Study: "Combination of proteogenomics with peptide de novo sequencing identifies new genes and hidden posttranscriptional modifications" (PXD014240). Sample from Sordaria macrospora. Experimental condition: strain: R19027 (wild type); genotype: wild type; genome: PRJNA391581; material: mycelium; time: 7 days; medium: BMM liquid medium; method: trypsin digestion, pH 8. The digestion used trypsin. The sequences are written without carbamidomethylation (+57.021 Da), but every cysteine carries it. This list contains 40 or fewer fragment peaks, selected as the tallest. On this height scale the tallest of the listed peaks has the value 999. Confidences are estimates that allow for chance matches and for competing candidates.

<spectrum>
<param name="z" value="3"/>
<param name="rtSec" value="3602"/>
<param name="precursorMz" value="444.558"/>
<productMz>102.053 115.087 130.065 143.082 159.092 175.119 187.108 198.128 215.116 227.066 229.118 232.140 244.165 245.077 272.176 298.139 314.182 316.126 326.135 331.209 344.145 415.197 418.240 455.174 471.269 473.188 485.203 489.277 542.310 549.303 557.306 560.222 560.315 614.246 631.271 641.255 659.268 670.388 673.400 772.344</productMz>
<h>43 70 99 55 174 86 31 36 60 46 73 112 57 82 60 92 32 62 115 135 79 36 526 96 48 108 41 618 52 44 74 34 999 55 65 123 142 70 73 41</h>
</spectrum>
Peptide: EDVEWIAASVGR - very strong
Modified residues: none; Calculated monoisotopic mass: 1330.6517 Da; Share of listed intensity explained: 85%; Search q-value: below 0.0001; Protein match: Aminotransferase (SMACR_01849, A0A8S9A0N3); Location: 445-456; Protein's organism: Sordaria macrospora; Precursor neutral mass: 1330.652 Da; Residues the ladder does not order: E1-D2
Peak assignments: {"102.053": "a1", "115.087": "internal AA-CO", "143.082": "internal AA", "159.092": "imm. W", "175.119": "y1", "187.108": "internal SV", "215.116": "y2-NH3", "227.066": "b2-H2O", "229.118": "internal VE", "232.140": "y2", "245.077": "b2", "314.182": "y3-NH3", "326.135": "b3-H2O", "331.209": "y3", "344.145": "b3", "415.197": "internal VEW", "418.240": "y4", "455.174": "b4-H2O", "471.269": "y5-H2O", "473.188": "b4", "489.277": "y5", "542.310": "y6-H2O", "560.315": "y6", "631.271": "a5", "641.255": "b5-H2O", "659.268": "b5", "673.400": "y7", "772.344": "b6"}